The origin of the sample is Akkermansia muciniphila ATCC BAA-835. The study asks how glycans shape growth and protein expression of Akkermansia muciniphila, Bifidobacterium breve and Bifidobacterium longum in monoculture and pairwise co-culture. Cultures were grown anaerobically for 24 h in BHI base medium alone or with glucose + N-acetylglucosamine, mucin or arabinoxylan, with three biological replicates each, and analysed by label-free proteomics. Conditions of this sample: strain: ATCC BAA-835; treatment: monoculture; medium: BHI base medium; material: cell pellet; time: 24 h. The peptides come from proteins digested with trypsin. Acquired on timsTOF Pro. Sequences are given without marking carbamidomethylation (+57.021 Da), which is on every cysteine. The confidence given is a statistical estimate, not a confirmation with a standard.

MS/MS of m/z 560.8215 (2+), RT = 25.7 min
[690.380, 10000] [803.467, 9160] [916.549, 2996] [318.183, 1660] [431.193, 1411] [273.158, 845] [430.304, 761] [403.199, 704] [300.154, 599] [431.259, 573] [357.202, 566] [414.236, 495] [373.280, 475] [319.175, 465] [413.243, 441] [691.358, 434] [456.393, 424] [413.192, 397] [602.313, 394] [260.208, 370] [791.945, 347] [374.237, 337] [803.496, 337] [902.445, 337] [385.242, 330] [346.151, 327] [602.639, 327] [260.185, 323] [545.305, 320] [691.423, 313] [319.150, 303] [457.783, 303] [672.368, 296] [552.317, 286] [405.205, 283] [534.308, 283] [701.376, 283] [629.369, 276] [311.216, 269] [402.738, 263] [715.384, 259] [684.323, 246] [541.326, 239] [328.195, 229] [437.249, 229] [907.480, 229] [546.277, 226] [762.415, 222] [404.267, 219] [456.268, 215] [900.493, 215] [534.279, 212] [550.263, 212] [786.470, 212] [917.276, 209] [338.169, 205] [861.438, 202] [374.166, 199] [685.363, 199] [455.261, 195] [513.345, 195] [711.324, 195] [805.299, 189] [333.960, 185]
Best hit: GFLLMEGLLK, probability 75%; alternatively GFLIMEGLLK, probability 20%
The I/L forms fit the peaks equally well.
Fragment annotation (first sequence):
mz,ion
300.154,internal-EGL
318.183,b3
373.280,y3
430.304,y4
431.193,internal-LMEG
431.259,b4
541.326,y5-H2O
552.317,p-NH3(2+)
672.368,y6-H2O
690.380,y6
691.358,b6
803.467,y7
861.438,b8
916.549,y8